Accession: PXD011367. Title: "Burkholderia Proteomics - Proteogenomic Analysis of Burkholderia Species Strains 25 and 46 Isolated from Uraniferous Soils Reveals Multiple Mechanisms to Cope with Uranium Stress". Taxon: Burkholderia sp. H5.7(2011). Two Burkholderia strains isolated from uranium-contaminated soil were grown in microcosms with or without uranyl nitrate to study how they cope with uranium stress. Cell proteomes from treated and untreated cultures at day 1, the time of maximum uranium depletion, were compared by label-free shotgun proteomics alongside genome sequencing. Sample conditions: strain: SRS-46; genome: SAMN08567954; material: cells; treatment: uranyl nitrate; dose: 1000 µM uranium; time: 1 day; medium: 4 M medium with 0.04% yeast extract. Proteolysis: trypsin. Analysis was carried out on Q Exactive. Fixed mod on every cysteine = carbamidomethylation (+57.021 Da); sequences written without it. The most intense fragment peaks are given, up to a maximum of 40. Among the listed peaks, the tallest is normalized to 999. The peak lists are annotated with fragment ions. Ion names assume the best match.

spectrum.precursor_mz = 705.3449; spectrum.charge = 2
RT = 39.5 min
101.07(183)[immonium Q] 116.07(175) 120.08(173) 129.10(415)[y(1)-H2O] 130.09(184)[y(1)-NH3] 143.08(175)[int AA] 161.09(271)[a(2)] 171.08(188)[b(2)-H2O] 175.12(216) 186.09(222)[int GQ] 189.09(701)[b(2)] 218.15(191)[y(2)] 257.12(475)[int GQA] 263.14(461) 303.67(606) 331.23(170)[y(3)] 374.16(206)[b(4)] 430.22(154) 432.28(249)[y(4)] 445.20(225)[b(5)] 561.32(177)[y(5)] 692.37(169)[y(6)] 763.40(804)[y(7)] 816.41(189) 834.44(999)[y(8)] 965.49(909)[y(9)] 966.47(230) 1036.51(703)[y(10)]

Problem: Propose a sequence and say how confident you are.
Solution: STGQAMAAMETLAK
Estimated confidence: confident, 99%
Alternatives: none in contention

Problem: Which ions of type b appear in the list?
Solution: b2, b4 and b5.

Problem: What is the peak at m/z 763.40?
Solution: Assignment for m/z 763.40: y(7), i.e. the last 7 residues (AMETLAK), charge 1+.

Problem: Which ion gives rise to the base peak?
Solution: The ion observed at m/z 834.44 is y(8). It represents the last 8 residues (AAMETLAK), charge 1+.